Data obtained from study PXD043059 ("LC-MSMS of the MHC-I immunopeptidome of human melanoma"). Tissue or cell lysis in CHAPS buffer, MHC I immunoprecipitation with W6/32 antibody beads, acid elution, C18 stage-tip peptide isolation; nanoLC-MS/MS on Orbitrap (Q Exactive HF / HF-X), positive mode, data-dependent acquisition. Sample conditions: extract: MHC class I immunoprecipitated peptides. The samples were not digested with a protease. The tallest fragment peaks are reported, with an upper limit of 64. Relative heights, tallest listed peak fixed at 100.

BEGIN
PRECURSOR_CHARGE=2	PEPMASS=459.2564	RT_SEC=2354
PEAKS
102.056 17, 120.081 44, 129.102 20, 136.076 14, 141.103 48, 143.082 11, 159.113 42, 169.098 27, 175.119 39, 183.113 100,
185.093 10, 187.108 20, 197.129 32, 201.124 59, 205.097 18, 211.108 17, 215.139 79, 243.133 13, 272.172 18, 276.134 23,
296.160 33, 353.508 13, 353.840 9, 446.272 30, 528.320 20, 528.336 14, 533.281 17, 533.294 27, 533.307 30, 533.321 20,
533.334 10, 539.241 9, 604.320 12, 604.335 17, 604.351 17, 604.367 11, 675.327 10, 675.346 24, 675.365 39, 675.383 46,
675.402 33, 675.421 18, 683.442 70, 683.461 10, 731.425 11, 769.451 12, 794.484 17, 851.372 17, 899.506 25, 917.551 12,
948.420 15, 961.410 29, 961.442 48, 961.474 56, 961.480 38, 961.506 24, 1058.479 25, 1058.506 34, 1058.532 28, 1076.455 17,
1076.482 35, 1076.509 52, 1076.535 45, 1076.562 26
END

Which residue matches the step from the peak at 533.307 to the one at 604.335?
The spacing of 71.028 matches alanine (A), whose residue mass is 71.037.

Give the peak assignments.
175.12 (y1 +R); 446.27 (y4 +GLT); 533.31 (y5 +S); 604.34 (y6 +A); 675.38 (y7 +A); 243.13 (b2 +EI); 296.16 (b3-H2O); 102.06 (a1); 215.14 (a2)

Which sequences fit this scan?
EIAASGLTR
Est. probability: 99%

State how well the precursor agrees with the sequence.
theoretical_mz=459.2562; error=+0.5 ppm.

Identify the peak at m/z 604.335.
You are looking at y6 at m/z 604.335, which corresponds to the last 6 residues (ASGLTR), charge 1+.

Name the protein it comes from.
Protein rogdi homolog (ROGDI, Q9GZN7), residues 170 to 178.

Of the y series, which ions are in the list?
y1, y4, y5, y6 and y7.